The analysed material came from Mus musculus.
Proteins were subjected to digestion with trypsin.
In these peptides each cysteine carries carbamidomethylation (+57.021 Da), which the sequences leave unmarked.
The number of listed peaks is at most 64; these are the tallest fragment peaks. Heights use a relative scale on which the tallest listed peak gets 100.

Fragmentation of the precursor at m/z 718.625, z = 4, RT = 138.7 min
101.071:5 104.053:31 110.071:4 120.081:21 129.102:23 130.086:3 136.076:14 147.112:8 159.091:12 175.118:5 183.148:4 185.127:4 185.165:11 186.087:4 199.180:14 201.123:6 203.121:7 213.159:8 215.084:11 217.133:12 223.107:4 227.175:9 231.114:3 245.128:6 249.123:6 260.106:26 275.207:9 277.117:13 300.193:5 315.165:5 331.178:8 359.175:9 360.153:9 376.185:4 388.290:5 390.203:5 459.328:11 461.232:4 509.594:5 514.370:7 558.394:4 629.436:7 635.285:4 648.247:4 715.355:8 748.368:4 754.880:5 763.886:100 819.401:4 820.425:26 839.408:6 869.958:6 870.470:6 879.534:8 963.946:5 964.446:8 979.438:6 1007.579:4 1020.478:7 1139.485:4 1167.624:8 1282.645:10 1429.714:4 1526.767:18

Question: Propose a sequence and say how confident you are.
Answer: GAMVFELANSIVLPFDCQSYAVALKK
ID confidence: firm

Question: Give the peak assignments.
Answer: 101.071 [a2], 104.053 [imm(M)], 120.081 [imm(F)], 129.102 [y1-H2O], 130.086 [y1-NH3], 136.076 [imm(Y)], 147.112 [y1], 185.127 [internal LA], 185.165 [internal IV-CO], 186.087 [internal AN], 201.123 [internal SI], 203.121 [internal MV-CO], 213.159 [internal IV], 217.133 [internal PF-CO], 231.114 [internal MV], 245.128 [internal PF], 249.123 [internal FE-CO], 260.106 [b3], 275.207 [y2], 277.117 [internal FE], 300.193 [internal SIV], 315.165 [internal NSI], 331.178 [a4], 359.175 [b4], 360.153 [internal PFD], 376.185 [internal VFE], 388.290 [y3], 390.203 [internal FEL], 459.328 [y4], 509.594 [y13^3+], 558.394 [y5], 629.436 [y6], 635.285 [b6], 648.247 [internal PFDCQ], 715.355 [y12^2+], 748.368 [b7], 754.880 [y13-H2O^2+], 763.886 [y13^2+], 819.401 [b8], 820.425 [y14^2+], 869.958 [y15^2+], 879.534 [y8], 1007.579 [y9], 1020.478 [b10], 1167.624 [y10], 1282.645 [y11], 1429.714 [y12], 1526.767 [y13]

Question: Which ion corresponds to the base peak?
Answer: The peak at m/z 763.886 is y13^2+: the last 13 residues (PFDCQSYAVALKK), charge 2+.

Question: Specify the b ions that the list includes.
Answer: b3, b4, b6, b7, b8 and b10.

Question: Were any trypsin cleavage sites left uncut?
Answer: missed=1; after K25.